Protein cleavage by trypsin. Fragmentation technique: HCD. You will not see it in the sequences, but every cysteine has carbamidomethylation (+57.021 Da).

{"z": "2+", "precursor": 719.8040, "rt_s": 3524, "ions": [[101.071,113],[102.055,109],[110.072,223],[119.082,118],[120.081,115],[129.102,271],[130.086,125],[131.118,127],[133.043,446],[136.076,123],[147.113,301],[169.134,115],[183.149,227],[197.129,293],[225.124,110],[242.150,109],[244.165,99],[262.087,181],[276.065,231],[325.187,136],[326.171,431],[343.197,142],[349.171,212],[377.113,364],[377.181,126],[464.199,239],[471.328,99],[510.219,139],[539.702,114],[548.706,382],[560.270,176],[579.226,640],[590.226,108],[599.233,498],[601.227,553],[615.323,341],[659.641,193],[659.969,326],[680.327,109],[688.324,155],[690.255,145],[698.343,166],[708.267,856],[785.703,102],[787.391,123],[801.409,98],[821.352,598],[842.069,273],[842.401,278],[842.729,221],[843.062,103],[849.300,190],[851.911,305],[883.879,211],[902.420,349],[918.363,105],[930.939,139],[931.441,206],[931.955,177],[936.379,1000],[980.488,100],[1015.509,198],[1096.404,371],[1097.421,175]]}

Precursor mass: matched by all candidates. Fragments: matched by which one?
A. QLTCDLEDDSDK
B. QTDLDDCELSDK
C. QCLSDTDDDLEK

A (QLTCDLEDDSDK). The b and y ions that match come to 12 for A, 2 for B and 1 for C.

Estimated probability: 0.99
Annotated peaks:
936.38 → y8
708.27 → y6
579.23 → y5
821.35 → y7
601.23 → b5-NH3
599.23 → y10^2
133.04 → immonium C(cam)
326.17 → b3-NH3
548.71 → y9^2
1096.40 → y9
377.11 → internal-TCD
147.11 → y1
129.10 → y1-H2O
464.20 → y4
276.07 → internal-CD
349.17 → y3
262.09 → internal-TC
690.26 → y6-H2O
343.20 → b3
325.19 → b3-H2O
130.09 → y1-NH3
539.70 → y9-H2O^2
101.07 → a1
225.12 → b2-NH3
102.06 → immonium E
242.15 → b2
590.23 → y10-H2O^2
918.36 → y8-H2O